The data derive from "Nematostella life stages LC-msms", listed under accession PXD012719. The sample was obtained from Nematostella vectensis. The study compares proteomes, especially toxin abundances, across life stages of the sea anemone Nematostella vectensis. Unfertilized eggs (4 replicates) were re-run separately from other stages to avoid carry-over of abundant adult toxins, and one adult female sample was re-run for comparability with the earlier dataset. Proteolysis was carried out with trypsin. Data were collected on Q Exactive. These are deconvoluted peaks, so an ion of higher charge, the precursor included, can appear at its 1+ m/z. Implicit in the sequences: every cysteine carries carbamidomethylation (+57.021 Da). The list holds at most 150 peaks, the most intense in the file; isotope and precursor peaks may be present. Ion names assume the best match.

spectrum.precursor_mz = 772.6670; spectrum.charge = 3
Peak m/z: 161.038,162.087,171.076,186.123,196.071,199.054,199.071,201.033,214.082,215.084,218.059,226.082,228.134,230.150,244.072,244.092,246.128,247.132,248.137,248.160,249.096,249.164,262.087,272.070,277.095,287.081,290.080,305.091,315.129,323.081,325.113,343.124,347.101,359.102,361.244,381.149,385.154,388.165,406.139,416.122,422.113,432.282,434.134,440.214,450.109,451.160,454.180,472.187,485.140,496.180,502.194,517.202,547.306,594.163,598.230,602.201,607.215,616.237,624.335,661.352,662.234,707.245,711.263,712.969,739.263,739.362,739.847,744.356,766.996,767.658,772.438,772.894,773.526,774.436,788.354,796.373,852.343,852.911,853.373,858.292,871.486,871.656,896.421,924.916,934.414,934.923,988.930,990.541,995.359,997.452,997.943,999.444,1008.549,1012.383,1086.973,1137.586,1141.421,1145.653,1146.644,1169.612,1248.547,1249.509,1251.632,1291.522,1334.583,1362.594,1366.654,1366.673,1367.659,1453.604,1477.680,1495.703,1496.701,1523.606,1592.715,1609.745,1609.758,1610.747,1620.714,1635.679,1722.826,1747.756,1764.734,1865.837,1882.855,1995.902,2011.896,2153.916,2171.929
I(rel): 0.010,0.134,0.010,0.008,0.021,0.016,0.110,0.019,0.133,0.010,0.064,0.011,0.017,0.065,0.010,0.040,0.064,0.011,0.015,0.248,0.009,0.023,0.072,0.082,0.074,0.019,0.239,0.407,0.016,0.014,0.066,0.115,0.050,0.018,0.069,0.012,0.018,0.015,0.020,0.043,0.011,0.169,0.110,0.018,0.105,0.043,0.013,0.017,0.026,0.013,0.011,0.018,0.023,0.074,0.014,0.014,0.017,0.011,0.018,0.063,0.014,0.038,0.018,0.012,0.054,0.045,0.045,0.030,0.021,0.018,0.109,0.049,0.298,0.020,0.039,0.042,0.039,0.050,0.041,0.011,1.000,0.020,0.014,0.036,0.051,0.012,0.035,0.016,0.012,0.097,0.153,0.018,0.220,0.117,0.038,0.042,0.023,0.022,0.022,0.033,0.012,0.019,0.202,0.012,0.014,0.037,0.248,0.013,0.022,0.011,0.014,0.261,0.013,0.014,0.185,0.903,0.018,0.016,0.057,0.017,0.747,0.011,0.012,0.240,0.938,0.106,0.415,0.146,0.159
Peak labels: 248.160: y2 +TK, 361.244: y3 +L, 432.282: y4 +A, 547.306: y5 +D, 661.352: y6 +N, 774.436: y7 +L, 871.486: y8 +P, 1008.549: y9 +H, 1137.586: y10 +E, 1251.632: y11 +N, 1366.654: y12 +D, 1495.703: y13 +E, 1609.745: y14 +N, 1722.826: y15 +L, 1882.855: y16 +C, 2011.896: y17 +E, 2171.929: y18 +C, 305.091: b3 +SGC, 434.134: b4 +E, 594.163: b5 +C, 707.245: b6 +L, 230.150: y2-H2O, 990.541: y9-H2O, 1477.680: y13-H2O, 739.847: y13-NH3++, 1592.715: y14-NH3, 796.373: y14-H2O++, 852.911: y15-H2O++, 1865.837: y16-NH3, 997.452: y17-H2O++, 997.943: y17-NH3++, 2153.916: y18-H2O, 287.081: b3-H2O, 416.122: b4-H2O, 277.095: a3, 406.139: a4, 766.996: precursor-NH3+++, 218.059: internal-GC, 226.082: internal-NE-H2O, 228.134: internal-LN, 244.092: internal-NE, 262.087: internal-CE-CO, 272.070: internal-CE-H2O, 290.080: internal-CE, 347.101: internal-GCE, 381.149: internal-NEH, 388.165: internal-CLN, 440.214: internal-PLND, 450.109: internal-CEC, 496.180: internal-DNEH, 624.335: internal-PLNDAL, 249.164: y2 isotope, 1367.659: y12 isotope, 1496.701: y13 isotope, 1610.747: y14 isotope
Possible peptides:
1) SGCECLNEDNEHPLNDALTK	99%
Elemental formula: C92H146N28O38S2; Explained intensity: 76%; Bonds covered: 17 of 19; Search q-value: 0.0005